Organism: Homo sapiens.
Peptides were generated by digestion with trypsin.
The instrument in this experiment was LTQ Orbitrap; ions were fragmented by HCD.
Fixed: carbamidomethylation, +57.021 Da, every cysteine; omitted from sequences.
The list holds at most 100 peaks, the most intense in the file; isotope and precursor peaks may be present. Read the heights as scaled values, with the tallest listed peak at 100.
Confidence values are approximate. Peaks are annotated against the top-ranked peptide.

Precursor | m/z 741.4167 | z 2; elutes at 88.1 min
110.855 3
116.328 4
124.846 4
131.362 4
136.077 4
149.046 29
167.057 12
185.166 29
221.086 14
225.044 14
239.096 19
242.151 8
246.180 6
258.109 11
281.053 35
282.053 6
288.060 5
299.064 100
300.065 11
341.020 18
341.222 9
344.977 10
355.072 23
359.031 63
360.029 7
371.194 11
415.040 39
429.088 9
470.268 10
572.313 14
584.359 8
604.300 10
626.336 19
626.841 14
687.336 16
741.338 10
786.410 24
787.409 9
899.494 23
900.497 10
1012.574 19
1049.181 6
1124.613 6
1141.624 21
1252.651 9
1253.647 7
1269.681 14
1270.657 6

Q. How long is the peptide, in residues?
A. The peptide has 12 residues.

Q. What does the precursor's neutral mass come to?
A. 1480.819 Da, from (m/z − 1.00728) × 2.

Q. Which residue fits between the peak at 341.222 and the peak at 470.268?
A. The difference is 129.046, which corresponds to glutamate (E), residue mass 129.043.

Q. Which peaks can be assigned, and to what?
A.
- y2 +VK, 246.180
- y4 +YY, 572.313
- y5 +D, 687.336
- y6 +V, 786.410
- y7 +L, 899.494
- y8 +L, 1012.574
- y9 +E, 1141.624
- y10 +Q, 1269.681
- b3 +VIQ, 341.222
- b4 +E, 470.268
- y9-NH3, 1124.613
- y10-NH3, 1252.651
- y10-H2O 2+, 626.336
- a2, 185.166
- int(IQE), 371.194
- immonium Y, 136.077
- y10-H2O 2+ isotope, 626.841
- y6 isotope, 787.409
- y7 isotope, 900.497
- y10-NH3 isotope, 1253.647

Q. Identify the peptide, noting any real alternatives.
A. {"VIQELLVDYYVK": "very high"}

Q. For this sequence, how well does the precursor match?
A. Theory gives m/z 741.4161; the error is then +0.8 ppm.